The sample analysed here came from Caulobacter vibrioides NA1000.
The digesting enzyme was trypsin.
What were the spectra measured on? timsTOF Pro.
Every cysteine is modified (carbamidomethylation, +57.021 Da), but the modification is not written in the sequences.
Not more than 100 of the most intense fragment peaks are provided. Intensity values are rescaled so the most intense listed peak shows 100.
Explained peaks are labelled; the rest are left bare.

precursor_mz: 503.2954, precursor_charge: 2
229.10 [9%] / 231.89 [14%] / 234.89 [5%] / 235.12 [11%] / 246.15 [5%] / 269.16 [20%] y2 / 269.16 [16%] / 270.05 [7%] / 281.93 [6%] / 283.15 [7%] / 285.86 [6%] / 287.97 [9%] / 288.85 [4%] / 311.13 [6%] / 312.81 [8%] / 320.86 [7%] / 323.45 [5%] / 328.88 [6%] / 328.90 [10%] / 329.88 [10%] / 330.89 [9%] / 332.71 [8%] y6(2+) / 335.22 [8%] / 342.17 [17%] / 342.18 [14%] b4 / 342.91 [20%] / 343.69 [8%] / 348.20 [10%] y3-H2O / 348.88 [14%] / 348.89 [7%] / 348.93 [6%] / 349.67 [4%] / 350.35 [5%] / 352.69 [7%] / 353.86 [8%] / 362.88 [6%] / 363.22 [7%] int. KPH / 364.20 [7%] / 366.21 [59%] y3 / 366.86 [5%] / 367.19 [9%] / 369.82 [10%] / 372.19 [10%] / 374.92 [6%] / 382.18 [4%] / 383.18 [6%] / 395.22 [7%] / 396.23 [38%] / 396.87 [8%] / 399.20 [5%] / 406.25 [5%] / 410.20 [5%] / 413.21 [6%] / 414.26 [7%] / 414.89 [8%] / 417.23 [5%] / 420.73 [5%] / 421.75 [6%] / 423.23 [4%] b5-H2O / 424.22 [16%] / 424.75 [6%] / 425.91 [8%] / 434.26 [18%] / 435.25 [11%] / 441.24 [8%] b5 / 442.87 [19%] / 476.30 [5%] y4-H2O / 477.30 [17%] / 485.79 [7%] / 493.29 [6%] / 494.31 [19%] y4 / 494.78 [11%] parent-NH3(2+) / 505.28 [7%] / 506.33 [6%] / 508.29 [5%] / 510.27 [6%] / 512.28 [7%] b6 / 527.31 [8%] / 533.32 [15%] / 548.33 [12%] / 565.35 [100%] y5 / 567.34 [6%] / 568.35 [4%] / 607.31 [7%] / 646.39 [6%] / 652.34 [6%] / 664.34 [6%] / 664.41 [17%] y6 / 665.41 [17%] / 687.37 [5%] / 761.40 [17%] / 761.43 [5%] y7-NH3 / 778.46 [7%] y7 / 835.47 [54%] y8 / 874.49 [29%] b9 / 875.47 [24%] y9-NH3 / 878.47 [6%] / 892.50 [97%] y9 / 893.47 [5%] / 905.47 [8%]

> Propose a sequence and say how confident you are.
1. LGGNVAKPHI (confident)

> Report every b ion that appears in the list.
b4, b5, b6 and b9.

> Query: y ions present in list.
y2, y3, y4, y5, y6, y7, y8 and y9.